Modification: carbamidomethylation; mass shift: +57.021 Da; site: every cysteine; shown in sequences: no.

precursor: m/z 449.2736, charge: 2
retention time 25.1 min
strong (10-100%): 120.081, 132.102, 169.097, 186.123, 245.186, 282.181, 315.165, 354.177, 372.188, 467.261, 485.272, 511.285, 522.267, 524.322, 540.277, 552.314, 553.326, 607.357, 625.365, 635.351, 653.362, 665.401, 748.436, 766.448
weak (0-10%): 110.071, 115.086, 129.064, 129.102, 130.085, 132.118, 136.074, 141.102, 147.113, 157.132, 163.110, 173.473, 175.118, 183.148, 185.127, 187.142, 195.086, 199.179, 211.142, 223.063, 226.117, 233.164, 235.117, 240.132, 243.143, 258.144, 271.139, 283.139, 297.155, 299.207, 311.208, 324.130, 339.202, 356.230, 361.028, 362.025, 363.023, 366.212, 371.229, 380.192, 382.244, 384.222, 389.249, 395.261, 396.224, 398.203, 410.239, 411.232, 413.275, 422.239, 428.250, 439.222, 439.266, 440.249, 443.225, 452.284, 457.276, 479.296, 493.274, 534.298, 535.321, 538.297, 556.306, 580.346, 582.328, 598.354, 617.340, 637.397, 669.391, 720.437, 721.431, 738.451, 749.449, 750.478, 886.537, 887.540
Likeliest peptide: EK(+114.04)IPAIL - 0.95
Theoretical neutral mass: 896.5331 Da
Intensity explained: 53%
Protein: Transmembrane protein 176B (Tmem176b, Q9R1Q6)
Residues: 257-263
Taxon: Mus musculus
Measured neutral mass: 896.533 Da
Assignments: y1 (132.102), internal-PA-CO (141.102), internal-AI-CO (157.132), internal-PA (169.097), internal-IP-CO (183.148), internal-AI (185.127), internal-IP (211.142), y2 (245.186), internal-IPA (282.181), b2-H2O (354.177), internal-K(+114.04)I (356.230), b2 (372.188), y4 (413.275), a3 (457.276), b3-H2O (467.261), b3 (485.272), internal-K(+114.04)IPA (524.322), b4 (582.328), a5 (625.365), b5-H2O (635.351), b5 (653.362), a6 (738.451), b6-H2O (748.436), b6 (766.448)

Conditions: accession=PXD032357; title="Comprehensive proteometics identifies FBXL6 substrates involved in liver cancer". Species of origin: Mus musculus. Sample details: material: liver tissue; health: tumour-adjacent tissue. Proteins were digested with trypsin. Mass spectrometer: Orbitrap Fusion. Fragmentation method: HCD.